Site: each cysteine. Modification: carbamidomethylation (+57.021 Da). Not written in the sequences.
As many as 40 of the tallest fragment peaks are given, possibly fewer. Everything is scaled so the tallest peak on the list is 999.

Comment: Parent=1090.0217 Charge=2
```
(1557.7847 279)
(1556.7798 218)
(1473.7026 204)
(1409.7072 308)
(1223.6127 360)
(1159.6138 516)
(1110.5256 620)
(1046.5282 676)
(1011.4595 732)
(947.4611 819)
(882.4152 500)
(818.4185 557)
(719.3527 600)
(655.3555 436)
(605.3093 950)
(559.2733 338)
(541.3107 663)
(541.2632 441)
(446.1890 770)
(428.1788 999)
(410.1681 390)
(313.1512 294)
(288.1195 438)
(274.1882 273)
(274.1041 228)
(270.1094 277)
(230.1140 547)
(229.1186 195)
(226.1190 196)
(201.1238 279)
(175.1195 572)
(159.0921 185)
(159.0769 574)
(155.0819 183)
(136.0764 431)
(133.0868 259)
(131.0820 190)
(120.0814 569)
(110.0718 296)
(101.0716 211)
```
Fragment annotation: 428.18 -> b5-H2O | 605.31 -> y5 | 947.46 -> y8-CH4SO | 446.19 -> b5 | 1011.46 -> y8 | 1046.53 -> y9-CH4SO | 541.31 -> y5-CH4SO | 1110.53 -> y9 | 719.35 -> y6 | 159.08 -> b2 | 175.12 -> y1 | 120.08 -> imm(F) | 818.42 -> y7-CH4SO | 230.11 -> b3 | 1159.61 -> y10-CH4SO | 882.42 -> y7 | 541.26 -> b6-H2O | 288.12 -> internal ATD | 655.36 -> y6-CH4SO | 136.08 -> imm(Y) | 1223.61 -> y10 | 559.27 -> b6 | 1409.71 -> y12-CH4SO | 313.15 -> b4-H2O | 201.12 -> internal DI-CO | 1557.78 -> y13-CH4SO isotope | 270.11 -> internal ATD-H2O | 274.19 -> y2 | 1556.78 -> y13-CH4SO | 1473.70 -> y12 | 229.12 -> internal DI | 131.08 -> a2
Interpretation: SAATDIFSYLVEYNPSM(ox)VR
Chance of being right: 0.99
Other contenders: none
Modified residues: oxidation on M17
Formula: C97H147N23O32S
Calculated mass: 2178.0303 Da
Mass error: -0.7 ppm
Taxon: Homo sapiens
Neutral mass: 2178.029 Da

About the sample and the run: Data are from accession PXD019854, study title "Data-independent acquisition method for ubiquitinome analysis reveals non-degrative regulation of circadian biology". This one is from Homo sapiens. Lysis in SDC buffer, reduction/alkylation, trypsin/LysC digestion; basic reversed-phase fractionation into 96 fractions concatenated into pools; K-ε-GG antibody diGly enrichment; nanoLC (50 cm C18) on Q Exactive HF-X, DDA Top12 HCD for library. Sample conditions: strain: U2OS; material: cells; treatment: MG132 (proteasome inhibitor); dose: 10 µM; time: 4 h; medium: DMEM with 10% fetal bovine serum; extract: diGly (K-ε-GG) antibody enrichment; fraction: pool P1. The digestion used trypsin. Spectra were acquired by HCD fragmentation.